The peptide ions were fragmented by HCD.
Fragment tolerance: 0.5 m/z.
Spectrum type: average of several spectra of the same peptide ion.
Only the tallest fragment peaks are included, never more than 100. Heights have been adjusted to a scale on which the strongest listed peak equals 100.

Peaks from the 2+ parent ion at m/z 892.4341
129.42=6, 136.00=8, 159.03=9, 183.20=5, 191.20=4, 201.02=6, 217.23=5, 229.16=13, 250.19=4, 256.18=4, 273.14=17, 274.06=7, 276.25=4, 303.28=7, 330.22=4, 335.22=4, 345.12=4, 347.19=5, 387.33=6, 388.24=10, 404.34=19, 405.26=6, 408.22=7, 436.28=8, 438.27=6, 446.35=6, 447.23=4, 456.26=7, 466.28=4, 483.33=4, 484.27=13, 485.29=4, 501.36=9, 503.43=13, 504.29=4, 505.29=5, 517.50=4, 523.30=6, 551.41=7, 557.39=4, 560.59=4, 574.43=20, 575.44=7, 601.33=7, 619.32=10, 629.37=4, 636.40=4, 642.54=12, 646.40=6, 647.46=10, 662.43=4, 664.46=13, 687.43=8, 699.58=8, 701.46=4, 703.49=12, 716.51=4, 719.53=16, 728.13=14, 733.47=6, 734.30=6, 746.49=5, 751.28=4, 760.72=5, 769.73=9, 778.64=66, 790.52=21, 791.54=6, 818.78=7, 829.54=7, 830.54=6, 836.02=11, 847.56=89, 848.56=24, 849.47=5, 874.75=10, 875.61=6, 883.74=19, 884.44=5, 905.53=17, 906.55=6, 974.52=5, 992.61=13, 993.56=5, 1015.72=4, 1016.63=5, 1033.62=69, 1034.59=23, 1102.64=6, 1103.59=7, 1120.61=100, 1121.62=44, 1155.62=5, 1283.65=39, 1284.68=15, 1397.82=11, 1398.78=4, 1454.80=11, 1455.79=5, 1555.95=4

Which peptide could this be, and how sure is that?
LDTGNYSWGSEAVTRK
Estimated confidence: 99%

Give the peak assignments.
- Imm-W, 159.03
- b2+, 229.16
- y2+, 303.28
- b3+, 330.22
- y3+, 404.34
- y3+ isotope, 405.26
- b5-H2O+, 483.33
- b5-NH3+, 484.27
- b5-NH3+ isotope, 485.29
- b5+, 501.36
- y4+, 503.43
- y4+ isotope, 504.29
- y9++, 517.50
- y5-NH3+, 557.39
- y5+, 574.43
- y5+ isotope, 575.44
- a6+, 636.40
- y11++, 642.54
- b6-H2O+, 646.40
- b6-NH3+, 647.46
- b6+, 664.46
- y12++, 699.58
- y6+, 703.49
- y13++, 728.13
- b7-H2O+, 733.47
- b7-NH3+, 734.30
- b7+, 751.28
- y14++, 778.64
- y7+, 790.52
- y7+ isotope, 791.54
- y8-H2O+, 829.54
- y15++, 836.02
- y8+, 847.56
- y8+ isotope, 848.56
- prec-H2O++, 883.74
- y9-NH3+, 1016.63
- y9+, 1033.62
- y9+ isotope, 1034.59
- y10-H2O+, 1102.64
- y10-NH3+, 1103.59
- y10+, 1120.61
- y10+ isotope, 1121.62
- y11+, 1283.65
- y11+ isotope, 1284.68
- y12+, 1397.82
- y12+ isotope, 1398.78
- y13+, 1454.80
- y13+ isotope, 1455.79
- y14+, 1555.95

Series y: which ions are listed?
y2, y3, y4, y5, y6, y7, y8, y9, y10, y11, y12, y13, y14 and y15.

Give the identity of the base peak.
Identity of m/z 1120.61: y10+ - the last 10 residues (SWGSEAVTRK), charge 1+.